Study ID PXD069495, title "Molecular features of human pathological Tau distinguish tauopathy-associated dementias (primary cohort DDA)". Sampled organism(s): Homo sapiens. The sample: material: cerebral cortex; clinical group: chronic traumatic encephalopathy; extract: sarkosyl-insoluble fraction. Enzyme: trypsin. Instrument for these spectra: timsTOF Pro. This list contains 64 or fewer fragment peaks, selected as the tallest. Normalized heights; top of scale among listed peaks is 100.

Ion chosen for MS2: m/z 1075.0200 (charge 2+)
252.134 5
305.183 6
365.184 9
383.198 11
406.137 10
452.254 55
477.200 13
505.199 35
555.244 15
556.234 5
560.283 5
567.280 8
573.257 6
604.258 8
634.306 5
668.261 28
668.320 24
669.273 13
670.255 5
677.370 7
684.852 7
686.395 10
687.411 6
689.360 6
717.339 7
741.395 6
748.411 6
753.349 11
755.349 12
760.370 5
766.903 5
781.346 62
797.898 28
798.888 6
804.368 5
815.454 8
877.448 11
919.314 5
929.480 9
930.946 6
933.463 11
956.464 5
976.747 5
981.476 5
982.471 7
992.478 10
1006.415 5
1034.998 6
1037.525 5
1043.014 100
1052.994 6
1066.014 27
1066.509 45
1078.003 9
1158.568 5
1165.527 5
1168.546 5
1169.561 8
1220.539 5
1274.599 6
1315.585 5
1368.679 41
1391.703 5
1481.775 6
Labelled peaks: 305.183 y3 +TGK, 452.254 y4 +F, 567.280 y5 +D, 981.476 y9, 797.898 y14^2+, 933.463 y17^2+ +VGD, 383.198 b4, 555.244 b6 +GD, 668.320 b7 +I, 1168.546 b11, 560.283 y10-18^2+, 365.184 b4-18, 1066.014 prec-18^2+, 1066.509 prec-17^2+
Proposed peptide: Q(-nh3)ATVGDINTERP(ox)GMLDFTGK
Conf.: speculative, 20%
Other contenders: Q(-nh3)ATVGDINTERPGM(ox)LDFTGK - speculative, 20%
Precursor neutral mass: 2148.025 Da